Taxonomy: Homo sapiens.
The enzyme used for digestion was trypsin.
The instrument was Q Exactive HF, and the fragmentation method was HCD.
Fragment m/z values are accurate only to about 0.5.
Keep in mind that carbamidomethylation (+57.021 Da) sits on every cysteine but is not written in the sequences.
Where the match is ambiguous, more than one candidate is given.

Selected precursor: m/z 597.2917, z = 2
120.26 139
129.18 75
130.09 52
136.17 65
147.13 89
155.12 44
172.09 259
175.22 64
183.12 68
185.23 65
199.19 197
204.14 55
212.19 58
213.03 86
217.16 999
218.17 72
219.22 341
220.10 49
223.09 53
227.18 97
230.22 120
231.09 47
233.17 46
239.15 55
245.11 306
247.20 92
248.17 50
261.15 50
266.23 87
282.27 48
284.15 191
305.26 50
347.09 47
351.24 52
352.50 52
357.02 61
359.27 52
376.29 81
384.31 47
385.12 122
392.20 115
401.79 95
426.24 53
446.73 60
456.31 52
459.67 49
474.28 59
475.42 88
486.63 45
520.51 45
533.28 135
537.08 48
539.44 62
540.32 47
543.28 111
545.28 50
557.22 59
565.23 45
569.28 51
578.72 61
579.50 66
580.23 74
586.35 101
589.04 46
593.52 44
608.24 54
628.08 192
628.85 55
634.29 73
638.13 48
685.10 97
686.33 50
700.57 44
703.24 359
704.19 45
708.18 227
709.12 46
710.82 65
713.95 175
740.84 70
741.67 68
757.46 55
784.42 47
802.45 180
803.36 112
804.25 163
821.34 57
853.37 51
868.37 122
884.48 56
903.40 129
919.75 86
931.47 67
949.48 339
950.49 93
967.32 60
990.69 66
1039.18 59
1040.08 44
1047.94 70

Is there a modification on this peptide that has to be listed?
Modifications to report: none.

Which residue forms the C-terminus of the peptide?
Lysine, K.

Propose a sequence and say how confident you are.
MIFVCSATHK
Chance of being right: 0.99

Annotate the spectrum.
147.13: y1
217.16: a2
227.18: b2-H2O
245.11: b2
266.23: y2-H2O
284.15: y2
385.12: y3
392.20: b3
401.79: y7++
456.31: y4
475.42: y8++
543.28: y5
703.24: y6
704.19: y6 isotope
784.42: y7-H2O
802.45: y7
803.36: y7 isotope
931.47: y8-H2O
949.48: y8
950.49: y8 isotope

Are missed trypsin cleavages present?
No missed cleavages.